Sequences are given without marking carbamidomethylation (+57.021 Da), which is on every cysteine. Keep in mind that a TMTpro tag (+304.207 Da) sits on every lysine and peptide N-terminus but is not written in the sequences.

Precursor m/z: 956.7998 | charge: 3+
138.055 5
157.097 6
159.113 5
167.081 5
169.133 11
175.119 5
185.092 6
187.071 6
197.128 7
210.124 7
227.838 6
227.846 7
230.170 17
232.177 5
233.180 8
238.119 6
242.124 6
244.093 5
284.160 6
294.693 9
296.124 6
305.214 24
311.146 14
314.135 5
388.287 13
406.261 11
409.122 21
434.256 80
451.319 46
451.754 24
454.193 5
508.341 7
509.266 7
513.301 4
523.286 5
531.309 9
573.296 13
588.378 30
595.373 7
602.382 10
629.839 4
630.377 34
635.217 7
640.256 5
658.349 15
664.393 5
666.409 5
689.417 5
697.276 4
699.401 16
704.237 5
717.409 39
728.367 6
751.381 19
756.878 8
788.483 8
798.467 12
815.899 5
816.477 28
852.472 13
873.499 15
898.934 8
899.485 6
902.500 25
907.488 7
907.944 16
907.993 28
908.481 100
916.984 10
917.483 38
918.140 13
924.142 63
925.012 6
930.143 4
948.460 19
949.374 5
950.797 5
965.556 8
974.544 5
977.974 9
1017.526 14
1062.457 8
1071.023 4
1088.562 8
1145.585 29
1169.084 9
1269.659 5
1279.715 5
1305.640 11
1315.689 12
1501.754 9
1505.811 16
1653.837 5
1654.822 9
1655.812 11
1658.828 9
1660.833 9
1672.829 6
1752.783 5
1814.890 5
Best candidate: EPVSVGT(ph)PSEGEGLGADGQEHK [moderate]; alternatively EPVSVGTPS(ph)EGEGLGADGQEHK [very weak]
These differ only in where the modification sits.
Species: Homo sapiens
Observed mass: 2867.378 Da
Fragment annotation (top candidate): 451.319 [y1], 588.378 [y2], 294.693 [y2²⁺], 902.500 [y5], 451.754 [y5²⁺], 1017.526 [y6], 509.266 [y6²⁺], 1088.562 [y7], 1145.585 [y8], 573.296 [y8²⁺], 629.839 [y9²⁺], 1315.689 [y10], 658.349 [y10²⁺], 1501.754 [y12], 751.381 [y12²⁺], 815.899 [y13²⁺], 1814.890 [y15], 907.944 [y15²⁺], 434.256 [b1], 531.309 [b2], 630.377 [b3], 717.409 [b4], 816.477 [b5], 873.499 [b6], 898.934 [y15-H2O²⁺], 977.974 [y17-H3PO4²⁺], 1071.023 [y19-H3PO4²⁺], 1169.084 [y21-H3PO4²⁺], 513.301 [b2-H2O], 699.401 [b4-H2O], 798.467 [b5-H2O], 1269.659 [b10-H3PO4], 406.261 [a1], 602.382 [a3], 689.417 [a4], 788.483 [a5], 924.142 [prec-H3PO4³⁺], 950.797 [prec-H2O³⁺], 157.097 [internal VG], 167.081 [internal PS-H2O], 169.133 [internal PV-CO], 185.092 [internal PS], 187.071 [internal EG], 197.128 [internal PV], 244.093 [internal GEG], 284.160 [internal PVS], 296.124 [internal PSE-H2O], 314.135 [internal PSE], 305.214 [intact tag]

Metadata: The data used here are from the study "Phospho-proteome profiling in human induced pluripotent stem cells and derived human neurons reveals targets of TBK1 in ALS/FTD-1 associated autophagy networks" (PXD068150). Sample origin: Homo sapiens. Sample details: method: TMTpro 18-plex, Orbitrap HCD MS2. Protein cleavage by trypsin. The method of fragmentation was HCD.